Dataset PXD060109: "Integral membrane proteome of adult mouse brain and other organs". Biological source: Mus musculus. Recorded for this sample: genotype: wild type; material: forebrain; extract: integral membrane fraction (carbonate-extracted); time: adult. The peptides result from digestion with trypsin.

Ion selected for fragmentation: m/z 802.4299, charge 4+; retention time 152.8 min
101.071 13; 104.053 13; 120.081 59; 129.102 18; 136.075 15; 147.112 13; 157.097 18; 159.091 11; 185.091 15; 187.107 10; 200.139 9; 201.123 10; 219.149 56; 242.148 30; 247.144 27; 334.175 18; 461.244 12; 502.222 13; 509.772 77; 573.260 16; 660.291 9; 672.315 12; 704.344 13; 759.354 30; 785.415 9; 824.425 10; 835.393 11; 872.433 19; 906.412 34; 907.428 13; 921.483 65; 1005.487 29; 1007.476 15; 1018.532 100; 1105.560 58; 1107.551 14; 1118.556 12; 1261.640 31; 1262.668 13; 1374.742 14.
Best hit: FVSPLC[Carbamidomethyl]MAVLTTASIIQLGVSPPGYSAWIK (0.90)
Modified residues: carbamidomethylation on C6; Molecular formula: C149H236N34O40S2; Error: -0.5 ppm; Explained intensity: 83%; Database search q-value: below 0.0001; Source protein: Sodium-dependent neutral amino acid transporter SLC6A17 (Slc6a17, Q8BJI1); Position in protein: 574-603; Taxon: Mus musculus; Observed mass: 3205.690 Da
Marked peaks: {"y1": 147.11, "y7": 824.43, "y8": 921.48, "y8^2": 461.24, "y9": 1018.53, "y9^2": 509.77, "y10": 1105.56, "y12": 1261.64, "y13": 1374.74, "b2": 247.14, "b3": 334.18, "b6": 704.34, "b7": 835.39, "b8": 906.41, "b9": 1005.49, "b10": 1118.56, "y1-H2O": 129.10, "a2": 219.15, "internal GV": 157.10, "internal SP": 185.09, "internal VS": 187.11, "internal SI": 201.12, "internal IQ": 242.15, "internal PLC[Carbamidomethyl]MAV": 672.32, "Q immonium": 101.07, "M immonium": 104.05, "F immonium": 120.08, "Y immonium": 136.08, "W immonium": 159.09}